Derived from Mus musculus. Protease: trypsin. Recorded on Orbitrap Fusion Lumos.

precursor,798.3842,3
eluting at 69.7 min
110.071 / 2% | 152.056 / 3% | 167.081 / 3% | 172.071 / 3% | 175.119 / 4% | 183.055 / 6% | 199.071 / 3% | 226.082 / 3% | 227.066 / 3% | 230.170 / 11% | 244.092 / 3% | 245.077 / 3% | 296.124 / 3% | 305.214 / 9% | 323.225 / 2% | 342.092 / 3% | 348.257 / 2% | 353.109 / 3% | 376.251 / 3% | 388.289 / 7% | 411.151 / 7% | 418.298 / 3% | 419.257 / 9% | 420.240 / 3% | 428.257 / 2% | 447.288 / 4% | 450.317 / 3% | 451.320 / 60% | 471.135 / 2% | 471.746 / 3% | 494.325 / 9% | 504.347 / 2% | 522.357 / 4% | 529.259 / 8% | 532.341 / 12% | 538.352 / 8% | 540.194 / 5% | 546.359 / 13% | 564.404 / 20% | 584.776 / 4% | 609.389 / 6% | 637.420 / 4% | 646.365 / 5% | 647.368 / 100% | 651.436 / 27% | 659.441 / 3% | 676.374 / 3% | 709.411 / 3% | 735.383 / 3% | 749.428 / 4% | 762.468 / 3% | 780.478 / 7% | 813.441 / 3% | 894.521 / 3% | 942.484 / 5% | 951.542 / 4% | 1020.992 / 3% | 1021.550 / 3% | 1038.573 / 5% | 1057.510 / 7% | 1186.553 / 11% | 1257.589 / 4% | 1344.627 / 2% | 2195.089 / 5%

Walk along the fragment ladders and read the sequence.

The neutral mass calculated from the precursor m/z 798.3842 and charge 3+ is 2392.131 Da.

y fragments, read from the C-terminus, starting with one water and one proton (19.018):
y1 451.320: +432.302 = K(+304.21)
y2 564.404: +113.084 = L/I
y3 651.436: +87.032 = S
y4 780.478: +129.042 = E
y5 894.521: +114.043 = N
y6 951.542: +57.021 = G
y7 1038.573: +87.031 = S
Interval from the last y ion to the full peptide (MH+): 1354.57 = unidentified residues

b series from the N-terminal end, starting value H+ (1.007):
b1 419.257: +418.250 = N with the terminal +304.21
b2 532.341: +113.084 = L/I
b3 647.368: +115.027 = D

The complement of y 1038.573 lies 708.20 from b 647.368: unidentified residues

Reading, N- to C-terminus: [TMTpro]-NLD<gap 708.20>SGNESLK[TMTpro] (unresolved stretches are given as masses). Mass does not tell L from I, so L stands for either.

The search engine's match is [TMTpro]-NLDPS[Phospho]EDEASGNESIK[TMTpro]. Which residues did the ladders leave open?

- PS[Phospho]EDEA: calculated 708.200, observed 708.20
Its calculated mass is 2392.129 Da, and the precursor gives 2392.131.

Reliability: 99%
Fragment assignments:
y1	451.320
y2	564.404
y3	651.436
y4	780.478
y5	894.521
y6	951.542
y7	1038.573
b1	419.257
b2	532.341
b3	647.368
y4-H2O	762.468
y7-NH3	1021.550
b5-H3PO4	813.441
b6-H3PO4	942.484
b7-H3PO4	1057.510
b8-H3PO4	1186.553
b9-H3PO4	1257.589
b10-H3PO4	1344.627
a2	504.347
int. GN	172.071
int. NE-H2O	226.082
int. ED-H2O	227.066
int. NE	244.092
int. ED	245.077
intact tag	305.214